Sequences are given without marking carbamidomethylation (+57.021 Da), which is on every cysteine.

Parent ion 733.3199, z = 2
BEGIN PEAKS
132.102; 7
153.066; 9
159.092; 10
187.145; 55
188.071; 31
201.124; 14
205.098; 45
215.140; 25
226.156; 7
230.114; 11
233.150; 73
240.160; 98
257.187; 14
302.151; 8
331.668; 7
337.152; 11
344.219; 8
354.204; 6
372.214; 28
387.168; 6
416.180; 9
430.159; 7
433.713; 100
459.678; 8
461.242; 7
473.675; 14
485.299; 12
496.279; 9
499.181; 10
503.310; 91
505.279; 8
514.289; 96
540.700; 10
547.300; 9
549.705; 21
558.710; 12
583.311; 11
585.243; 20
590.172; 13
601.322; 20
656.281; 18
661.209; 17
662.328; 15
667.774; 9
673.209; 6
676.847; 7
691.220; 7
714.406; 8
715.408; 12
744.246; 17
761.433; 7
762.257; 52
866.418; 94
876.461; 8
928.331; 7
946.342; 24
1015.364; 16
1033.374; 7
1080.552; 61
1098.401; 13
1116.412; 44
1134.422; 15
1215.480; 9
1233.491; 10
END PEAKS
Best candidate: APCCGDTPSSTVTL
Confidence in the match: 0.98
Also possible: none close
Formula: C58H96N16O24S2; Matched intensity: 24%; Neutral mass: 1464.625 Da; Stretches of unproven order: A1-D6, P8-S9
Peaks accounted for:
y1: 132.102
y2-H2O: 215.140
y2: 233.150
int. PCCGD: 590.172
b6: 661.209
int. PCCGDT: 691.220
b7-H2O: 744.246
b7: 762.257
b9-H2O: 928.331
b9: 946.342
b10-H2O: 1015.364
b10: 1033.374
b11-H2O: 1116.412
b11: 1134.422
b12-H2O: 1215.480
b12: 1233.491

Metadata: The sample analysed here came from Homo sapiens. Sample details: method: Orbitrap Fusion Lumos, chymotrypsin digest, EThcD. Cleavage enzyme: chymotrypsin. Fragmentation = HCD.